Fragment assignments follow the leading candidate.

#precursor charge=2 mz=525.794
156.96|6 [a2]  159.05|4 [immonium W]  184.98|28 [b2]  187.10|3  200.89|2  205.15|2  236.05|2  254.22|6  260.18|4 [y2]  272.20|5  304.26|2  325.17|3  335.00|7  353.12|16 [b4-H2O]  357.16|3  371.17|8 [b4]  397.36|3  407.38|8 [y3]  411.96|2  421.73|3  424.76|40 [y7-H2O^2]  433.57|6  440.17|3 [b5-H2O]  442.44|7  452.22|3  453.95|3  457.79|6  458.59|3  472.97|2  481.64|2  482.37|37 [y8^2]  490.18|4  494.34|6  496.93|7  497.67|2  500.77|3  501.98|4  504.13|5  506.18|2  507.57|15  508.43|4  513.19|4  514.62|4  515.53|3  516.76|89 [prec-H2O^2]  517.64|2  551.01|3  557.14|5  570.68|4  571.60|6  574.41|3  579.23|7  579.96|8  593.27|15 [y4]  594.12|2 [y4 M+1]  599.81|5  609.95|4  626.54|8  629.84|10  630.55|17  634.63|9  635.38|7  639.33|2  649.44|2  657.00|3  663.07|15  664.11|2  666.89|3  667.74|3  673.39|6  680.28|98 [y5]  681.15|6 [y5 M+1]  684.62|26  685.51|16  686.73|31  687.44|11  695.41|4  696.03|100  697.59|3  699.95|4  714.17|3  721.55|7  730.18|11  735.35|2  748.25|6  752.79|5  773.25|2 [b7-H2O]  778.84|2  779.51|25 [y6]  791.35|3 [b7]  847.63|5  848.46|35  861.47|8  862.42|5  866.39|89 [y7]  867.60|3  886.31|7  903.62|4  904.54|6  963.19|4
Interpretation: SPSVSWFLK (90%)
Chemical formula: C51H75N11O13 | Intensity explained: 45% | Cleavages seen: 7 of 8 | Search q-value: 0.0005 | Organism: Oryza sativa | Precursor neutral mass: 1049.573 Da | Stretches of unproven order: L8-K9

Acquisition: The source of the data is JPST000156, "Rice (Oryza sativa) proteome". In terms of species, the sample is from Oryza sativa. Recorded for this sample: material: undifferentiated cultured cells; extract: tryptic digest; fraction: IEF fraction 5. Protease for the digest: trypsin. Instrument = LTQ Orbitrap. Fragments were measured at unit resolution, so match them within 0.5 m/z.